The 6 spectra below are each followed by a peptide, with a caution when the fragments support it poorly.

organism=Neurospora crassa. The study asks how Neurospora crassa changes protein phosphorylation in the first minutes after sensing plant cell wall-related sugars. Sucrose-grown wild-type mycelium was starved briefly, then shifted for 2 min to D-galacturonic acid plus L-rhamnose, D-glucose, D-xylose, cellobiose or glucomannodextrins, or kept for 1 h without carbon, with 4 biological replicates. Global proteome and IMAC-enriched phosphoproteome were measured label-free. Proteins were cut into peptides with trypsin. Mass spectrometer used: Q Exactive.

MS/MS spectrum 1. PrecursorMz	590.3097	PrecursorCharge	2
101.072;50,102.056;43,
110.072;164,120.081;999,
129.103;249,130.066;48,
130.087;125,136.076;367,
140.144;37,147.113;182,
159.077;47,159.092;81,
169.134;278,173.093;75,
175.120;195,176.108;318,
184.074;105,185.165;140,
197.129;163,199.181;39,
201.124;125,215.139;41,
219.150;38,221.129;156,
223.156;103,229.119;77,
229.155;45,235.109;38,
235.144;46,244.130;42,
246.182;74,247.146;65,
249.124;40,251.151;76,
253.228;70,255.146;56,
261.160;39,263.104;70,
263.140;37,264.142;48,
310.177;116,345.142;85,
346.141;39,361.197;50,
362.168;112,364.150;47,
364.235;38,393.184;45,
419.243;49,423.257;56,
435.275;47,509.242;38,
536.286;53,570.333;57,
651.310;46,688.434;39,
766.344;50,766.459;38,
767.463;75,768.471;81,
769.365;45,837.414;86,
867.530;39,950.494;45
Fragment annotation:
147.113 y1
310.177 y2
423.257 y3
570.333 y4
249.124 b2
364.150 b3
129.103 y1-H2O
130.087 y1-NH3
346.141 b3-H2O
221.129 a2
509.242 internal DFVF
120.081 imm. F
136.076 imm. Y
Match: FTDFVFLYK (almost certain)
Modified residues: none
Mass error: +3.1 ppm
Matched intensity: 39%
Precursor neutral mass: 1178.605 Da

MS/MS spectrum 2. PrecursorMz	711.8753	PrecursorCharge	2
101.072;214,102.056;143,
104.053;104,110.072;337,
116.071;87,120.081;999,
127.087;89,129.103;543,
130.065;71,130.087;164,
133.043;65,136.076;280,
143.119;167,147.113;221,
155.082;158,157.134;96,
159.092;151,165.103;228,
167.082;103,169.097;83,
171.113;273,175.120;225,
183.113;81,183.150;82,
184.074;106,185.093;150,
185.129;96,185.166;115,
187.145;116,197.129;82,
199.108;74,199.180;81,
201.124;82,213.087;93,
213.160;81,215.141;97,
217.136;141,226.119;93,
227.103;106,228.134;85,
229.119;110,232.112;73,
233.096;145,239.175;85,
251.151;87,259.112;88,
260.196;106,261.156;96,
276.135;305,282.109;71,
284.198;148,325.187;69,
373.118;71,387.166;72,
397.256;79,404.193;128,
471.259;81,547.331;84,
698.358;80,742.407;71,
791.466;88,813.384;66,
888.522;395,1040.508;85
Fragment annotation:
147.113 y1
260.196 y2
791.466 y7
888.522 y8
276.135 b2
404.193 b3
129.103 y1-H2O
130.087 y1-NH3
387.166 b3-NH3
471.259 internal PPLY
101.072 imm. Q
104.053 imm. M
120.081 imm. F
136.076 imm. Y
Match: FQQMPPLYSALK (almost certain)
Modified residues: none
Mass error: -1.2 ppm
Matched intensity: 40%
Precursor neutral mass: 1421.736 Da

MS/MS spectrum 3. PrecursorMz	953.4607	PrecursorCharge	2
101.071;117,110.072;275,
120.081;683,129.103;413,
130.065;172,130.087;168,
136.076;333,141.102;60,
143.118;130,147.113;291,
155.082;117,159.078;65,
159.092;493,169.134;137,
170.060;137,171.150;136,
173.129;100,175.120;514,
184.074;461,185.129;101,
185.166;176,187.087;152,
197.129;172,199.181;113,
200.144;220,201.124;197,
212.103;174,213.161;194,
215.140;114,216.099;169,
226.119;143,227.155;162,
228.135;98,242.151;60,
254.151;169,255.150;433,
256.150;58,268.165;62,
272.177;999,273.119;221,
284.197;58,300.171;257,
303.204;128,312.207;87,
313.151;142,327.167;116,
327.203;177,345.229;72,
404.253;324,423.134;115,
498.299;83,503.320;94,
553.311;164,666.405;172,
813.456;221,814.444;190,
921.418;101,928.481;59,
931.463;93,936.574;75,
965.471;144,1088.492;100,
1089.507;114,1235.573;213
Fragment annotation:
147.113 y1
303.204 y3
404.253 y4
503.320 y5
813.456 y7
928.481 y8
1235.573 y10
300.171 b2
129.103 y1-H2O
130.087 y1-NH3
272.177 a2
273.119 internal TNG
423.134 internal FC(+57.02)D
120.081 imm. F
136.076 imm. Y
159.092 imm. W
Match: WITNGVFC(+57.02)DYFVTGVK (almost certain)
Modified residues: carbamidomethylation on C8
Mass error: -3.3 ppm
Matched intensity: 41%
Precursor neutral mass: 1904.907 Da

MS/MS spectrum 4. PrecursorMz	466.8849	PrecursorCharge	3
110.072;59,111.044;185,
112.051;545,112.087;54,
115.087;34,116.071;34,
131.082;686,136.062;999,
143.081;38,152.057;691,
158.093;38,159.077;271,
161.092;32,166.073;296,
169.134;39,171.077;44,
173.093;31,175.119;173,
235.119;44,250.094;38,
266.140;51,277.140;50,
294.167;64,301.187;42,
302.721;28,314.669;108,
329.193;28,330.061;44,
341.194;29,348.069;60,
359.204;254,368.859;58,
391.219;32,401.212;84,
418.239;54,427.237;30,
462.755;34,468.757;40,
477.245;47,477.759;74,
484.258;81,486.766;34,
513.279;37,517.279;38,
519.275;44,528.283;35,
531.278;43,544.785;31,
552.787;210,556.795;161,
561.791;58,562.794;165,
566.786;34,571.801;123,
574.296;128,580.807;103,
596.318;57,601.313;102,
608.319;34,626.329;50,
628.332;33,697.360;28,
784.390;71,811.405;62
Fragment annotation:
175.119 y1
359.204 y3
159.077 b2
158.093 y1-NH3
341.194 y3-H2O
626.329 y6-H3PO4
427.237 y8-H3PO4++
477.759 y9-H3PO4++
528.283 y10-H3PO4++
571.801 y11-H3PO4++
131.082 a2
329.193 internal TAR
112.087 imm. R-NH3
Match: SASTTARPST(+79.97)PSR (more likely than not) or SASTTARPS(+79.97)TPSR (less likely)
Same sequence; the site is what is uncertain.
Precursor neutral mass: 1397.633 Da

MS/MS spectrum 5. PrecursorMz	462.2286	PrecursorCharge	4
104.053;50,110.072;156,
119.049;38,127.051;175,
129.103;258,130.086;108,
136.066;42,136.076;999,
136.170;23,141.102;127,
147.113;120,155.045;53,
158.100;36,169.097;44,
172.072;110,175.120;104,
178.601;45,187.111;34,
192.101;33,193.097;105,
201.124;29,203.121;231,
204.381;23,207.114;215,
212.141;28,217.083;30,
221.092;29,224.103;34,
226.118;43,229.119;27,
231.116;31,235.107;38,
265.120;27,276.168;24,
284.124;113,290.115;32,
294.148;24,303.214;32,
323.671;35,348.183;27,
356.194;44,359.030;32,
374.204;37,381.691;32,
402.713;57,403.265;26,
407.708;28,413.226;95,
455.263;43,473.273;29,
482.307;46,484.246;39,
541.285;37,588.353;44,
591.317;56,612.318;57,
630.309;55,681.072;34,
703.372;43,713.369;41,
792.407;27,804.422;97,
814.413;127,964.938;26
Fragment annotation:
147.113 y1
403.265 y3
588.353 y5
703.372 y6
804.422 y7
402.713 y7++
484.246 y8++
374.204 b4
473.273 b5
129.103 y1-H2O
130.086 y1-NH3
212.141 b2-H2O
356.194 b4-H2O
178.601 b4-H2O++
455.263 b5-H2O
136.076 imm. Y
Match: KTGSVDGYAYTDANKQK (almost certain)
Modified residues: none
Mass error: -2.8 ppm
Matched intensity: 41%
Precursor neutral mass: 1844.885 Da

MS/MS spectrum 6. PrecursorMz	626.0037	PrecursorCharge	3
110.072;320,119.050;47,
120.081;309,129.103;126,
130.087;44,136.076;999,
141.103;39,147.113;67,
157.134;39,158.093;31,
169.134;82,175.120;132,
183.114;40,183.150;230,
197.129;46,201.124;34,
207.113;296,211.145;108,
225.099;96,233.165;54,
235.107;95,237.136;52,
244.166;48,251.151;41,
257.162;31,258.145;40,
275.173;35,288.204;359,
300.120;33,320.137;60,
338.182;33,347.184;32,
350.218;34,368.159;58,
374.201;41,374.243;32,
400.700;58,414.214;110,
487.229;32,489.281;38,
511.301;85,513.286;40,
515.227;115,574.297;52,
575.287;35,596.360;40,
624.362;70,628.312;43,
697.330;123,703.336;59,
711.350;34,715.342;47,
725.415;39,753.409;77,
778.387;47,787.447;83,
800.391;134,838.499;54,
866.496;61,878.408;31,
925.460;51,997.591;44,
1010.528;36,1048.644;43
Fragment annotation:
175.120 y1
575.287 y5
703.336 y7
800.391 y8
400.700 y8++
1010.528 y10
753.409 b7
866.496 b8
158.093 y1-NH3
628.312 y6-H2O
237.136 b2-NH3
725.415 a7
838.499 a8
Match: RPGMPTIIPIPGASSPER (highly likely)
Modified residues: none
Mass error: -7.7 ppm
Matched intensity: 14%
Precursor neutral mass: 1874.989 Da